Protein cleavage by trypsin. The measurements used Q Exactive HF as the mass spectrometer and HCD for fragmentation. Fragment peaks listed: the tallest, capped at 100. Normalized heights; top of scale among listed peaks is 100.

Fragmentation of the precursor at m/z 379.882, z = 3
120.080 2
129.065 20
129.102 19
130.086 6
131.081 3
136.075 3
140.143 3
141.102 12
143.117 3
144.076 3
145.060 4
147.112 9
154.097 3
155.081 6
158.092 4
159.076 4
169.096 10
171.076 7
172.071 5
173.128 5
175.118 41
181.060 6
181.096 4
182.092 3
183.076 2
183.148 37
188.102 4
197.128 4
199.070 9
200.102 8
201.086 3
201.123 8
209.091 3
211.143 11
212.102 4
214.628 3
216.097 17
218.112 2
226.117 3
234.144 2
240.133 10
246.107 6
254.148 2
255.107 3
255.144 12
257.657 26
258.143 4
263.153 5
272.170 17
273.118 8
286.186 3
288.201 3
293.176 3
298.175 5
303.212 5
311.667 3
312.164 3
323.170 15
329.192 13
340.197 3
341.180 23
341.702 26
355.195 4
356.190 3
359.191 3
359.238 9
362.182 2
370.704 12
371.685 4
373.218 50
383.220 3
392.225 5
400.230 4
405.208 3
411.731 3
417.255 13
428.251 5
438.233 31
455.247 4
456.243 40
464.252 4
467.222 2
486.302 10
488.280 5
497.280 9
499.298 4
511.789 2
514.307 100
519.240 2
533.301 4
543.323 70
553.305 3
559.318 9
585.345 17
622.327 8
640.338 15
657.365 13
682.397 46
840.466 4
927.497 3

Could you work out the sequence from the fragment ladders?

The precursor ion (m/z 379.882, charge 3+) has a neutral mass of 1136.624 Da.

The y ions, taken from the C-terminus, build up from water plus a proton (19.018):
y1 175.118: +156.100 = R
y2 303.212: +128.094 = K
y3 417.255: +114.043 = N
y4 514.307: +97.052 = P
y5 585.345: +71.038 = A
y6 682.397: +97.052 = P
y8 840.466: +158.069 = a gap, perhaps A + S, or G + T
y9 927.497: +87.031 = S
Delta (MH+ - last y): 210.13 = a gap, perhaps L/I + P

In the b series, reading runs from the N-terminus and begins at a proton (1.007):
b2 211.143: +210.136 = a gap, perhaps L/I + P
b3 298.175: +87.032 = S
b4 355.195: +57.020 = G
b5 456.243: +101.048 = T

Result: <210.136>SGTPAPNKR, incomplete where a mass is shown.

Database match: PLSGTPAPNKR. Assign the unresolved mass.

210.136 = PL (calculated 210.137)
Its calculated mass is 1136.630 Da, and the precursor gives 1136.624.

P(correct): 0.99
Ion assignments: internal-GT-CO = 131.081 | internal-PA-CO = 141.102 | internal-SG = 145.060 | y1-NH3 = 158.092 | internal-GT = 159.076 | internal-PA = 169.096 | internal-LS-CO = 173.128 | y1 = 175.118 | a2 = 183.148 | internal-LS = 201.123 | b2 = 211.143 | internal-PN = 212.102 | internal-LSG-H2O = 240.133 | internal-SGT = 246.107 | y4(2+) = 257.657 | internal-LSG = 258.143 | y2-NH3 = 286.186 | y5(2+) = 293.176 | b3 = 298.175 | y2 = 303.212 | internal-PNK = 340.197 | y6(2+) = 341.702 | b4 = 355.195 | internal-LSGT = 359.191 | y7-H2O(2+) = 383.220 | y7(2+) = 392.225 | y3-NH3 = 400.230 | y8-H2O(2+) = 411.731 | y3 = 417.255 | a5 = 428.251 | b5-H2O = 438.233 | y9-H2O(2+) = 455.247 | b5 = 456.243 | y9(2+) = 464.252 | y4-NH3 = 497.280 | y10-H2O(2+) = 511.789 | y4 = 514.307 | y5 = 585.345 | y6 = 682.397 | y8 = 840.466 | y9 = 927.497